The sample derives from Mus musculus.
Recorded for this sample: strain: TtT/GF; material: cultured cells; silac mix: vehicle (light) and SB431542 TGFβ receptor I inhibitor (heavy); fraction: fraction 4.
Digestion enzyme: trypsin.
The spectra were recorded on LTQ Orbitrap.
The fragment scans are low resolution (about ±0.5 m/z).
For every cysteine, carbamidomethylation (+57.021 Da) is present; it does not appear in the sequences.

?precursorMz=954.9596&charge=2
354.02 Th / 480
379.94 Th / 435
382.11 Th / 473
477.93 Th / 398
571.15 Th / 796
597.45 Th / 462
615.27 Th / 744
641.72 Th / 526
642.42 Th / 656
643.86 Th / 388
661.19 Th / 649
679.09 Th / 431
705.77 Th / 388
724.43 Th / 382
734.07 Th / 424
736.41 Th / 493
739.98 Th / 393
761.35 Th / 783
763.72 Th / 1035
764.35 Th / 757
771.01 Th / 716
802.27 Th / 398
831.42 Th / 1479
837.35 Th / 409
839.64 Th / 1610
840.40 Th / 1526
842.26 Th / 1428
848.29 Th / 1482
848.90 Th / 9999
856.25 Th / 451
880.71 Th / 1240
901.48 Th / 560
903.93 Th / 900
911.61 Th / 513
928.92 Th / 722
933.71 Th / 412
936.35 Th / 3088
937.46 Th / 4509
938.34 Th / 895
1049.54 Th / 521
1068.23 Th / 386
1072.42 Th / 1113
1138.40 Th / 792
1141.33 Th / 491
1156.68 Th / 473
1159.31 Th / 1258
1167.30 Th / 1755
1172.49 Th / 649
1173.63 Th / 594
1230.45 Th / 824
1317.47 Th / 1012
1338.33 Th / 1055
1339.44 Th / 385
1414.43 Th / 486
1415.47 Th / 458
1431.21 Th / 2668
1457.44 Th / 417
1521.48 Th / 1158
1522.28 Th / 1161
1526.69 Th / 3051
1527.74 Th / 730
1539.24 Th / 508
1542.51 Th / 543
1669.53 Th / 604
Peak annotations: y5 at 571.15, y8 +AEA at 842.26, y10 +DD at 1072.42, y11 +S at 1159.31, y12 +A at 1230.45, y13 +S at 1317.47, y16²⁺ +HQN at 848.90, b6 at 679.09, b8 +AS at 837.35, b11 +DDA at 1138.40, b13 +EA at 1338.33, b16 +SMI at 1669.53, y11-H2O at 1141.33, y14-NH3 at 1414.43, y15-NH3 at 1542.51, y16-H2O²⁺ at 839.64, b6-H2O at 661.19, b13 isotope at 1339.44, y14-NH3 isotope at 1415.47
Ranking:
* LVHQNSASDDAEASMISK(+6) 99%
Modifications: a heavy SILAC label on K18 | Formula: C71[13C]6H127N23O31S | Calculated mass: 1907.8990 Da | Backbone bonds with an ion: 9 of 17 | Protein match: Cullin-1 (Cul1, Q9WTX6) | Residues: 474-491 | Organism: Mus musculus | Measured neutral mass: 1907.905 Da | Residues whose order the peaks leave open: L1-V2, H3-N5, E12-A13, S14-I16, S17-K18